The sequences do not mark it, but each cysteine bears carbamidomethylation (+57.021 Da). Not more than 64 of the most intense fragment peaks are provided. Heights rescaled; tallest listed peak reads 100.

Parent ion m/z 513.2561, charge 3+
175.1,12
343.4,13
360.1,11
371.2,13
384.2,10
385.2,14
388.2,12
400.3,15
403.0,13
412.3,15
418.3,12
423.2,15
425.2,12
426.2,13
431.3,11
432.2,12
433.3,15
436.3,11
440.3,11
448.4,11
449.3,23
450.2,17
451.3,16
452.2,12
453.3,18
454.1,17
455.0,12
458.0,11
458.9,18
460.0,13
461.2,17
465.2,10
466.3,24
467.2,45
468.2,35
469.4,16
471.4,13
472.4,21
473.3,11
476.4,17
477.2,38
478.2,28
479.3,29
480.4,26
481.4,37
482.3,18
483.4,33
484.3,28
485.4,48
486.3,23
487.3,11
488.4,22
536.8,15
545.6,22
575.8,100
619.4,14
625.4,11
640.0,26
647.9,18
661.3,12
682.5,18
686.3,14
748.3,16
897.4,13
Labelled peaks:
  175.1 y1 or b2
  371.2 b4-NH3
  385.2 b7 2+ or y8 2+
  388.2 b4
  467.2 b5-H2O
  483.4 y4-H2O
  485.4 b5
  575.8 y11 2+
  625.4 y12 2+
  682.5 y13 2+ or b14 2+
Proposed sequence: SSNVPM(ox)HGPGGNVIR (confidence 0.98)
Molecular formula: C63H104N22O21S
Calculated monoisotopic mass: 1536.7467 Da
Precursor mass error: -0.2 ppm
Explained intensity: 25%
Bonds covered: 3 of 14
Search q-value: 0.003
Neutral mass: 1536.746 Da
Stretches of unproven order: S1-N3, M6-R15

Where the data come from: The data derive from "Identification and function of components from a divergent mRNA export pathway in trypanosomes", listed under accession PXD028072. Species sampled: Trypanosoma cruzi Dm28c. The digest was prepared with trypsin. Run on LTQ Orbitrap XL ETD. MS2 resolution: low (0.5 m/z tolerance).